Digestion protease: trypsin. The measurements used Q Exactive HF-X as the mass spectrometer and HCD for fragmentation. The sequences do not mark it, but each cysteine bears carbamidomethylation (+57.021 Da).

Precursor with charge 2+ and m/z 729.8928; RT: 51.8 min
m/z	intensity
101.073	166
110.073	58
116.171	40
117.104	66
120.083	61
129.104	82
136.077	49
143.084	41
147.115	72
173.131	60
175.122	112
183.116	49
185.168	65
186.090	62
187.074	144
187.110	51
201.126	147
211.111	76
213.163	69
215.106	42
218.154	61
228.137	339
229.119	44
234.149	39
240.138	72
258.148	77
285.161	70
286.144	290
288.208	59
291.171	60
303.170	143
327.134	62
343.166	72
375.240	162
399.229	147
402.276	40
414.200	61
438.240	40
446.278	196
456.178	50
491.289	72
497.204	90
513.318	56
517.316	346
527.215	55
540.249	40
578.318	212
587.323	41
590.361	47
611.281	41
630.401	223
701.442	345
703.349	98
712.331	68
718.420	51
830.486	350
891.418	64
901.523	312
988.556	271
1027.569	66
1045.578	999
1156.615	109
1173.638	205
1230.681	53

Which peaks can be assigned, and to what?
- y1+ +R, 175.122
- y2+ +L, 288.208
- y3+ +S, 375.240
- y4+ +A, 446.278
- y5+ +A, 517.316
- y6+ +L, 630.401
- y7+ +A, 701.442
- y8+ +E, 830.486
- y9+ +A, 901.523
- y10+ +S, 988.556
- y11+ +G, 1045.578
- y12+ +Q, 1173.638
- y12++, 587.323
- b2+ +AD, 187.074
- b3+ +V, 286.144
- b4+ +Q, 414.200
- y11-H2O+, 1027.569
- y12-NH3+, 1156.615
- y12-H2O++, 578.318
- b6-H2O+, 540.249
- b7-H2O+, 611.281
- a3+, 258.148
- AA internal, 143.084
- SL-CO internal, 173.131
- SL-H2O internal, 183.116
- QG internal, 186.090
- DV-CO internal, 187.110
- SL internal, 201.126
- DV internal, 215.106
- VQ internal, 228.137
- VQG internal, 285.161
- DVQ internal, 343.166
- imm. Q, 101.073

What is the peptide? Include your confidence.
ADVQGSAEALAASLR (0.99)
Probable co-eluting peptide: EVGNDILQVSGLSK [z=2] - y1+ 147.115, y2+ 234.149, y5+ 491.289, y6+ 590.361, y7+ 718.420, y12+ 1230.681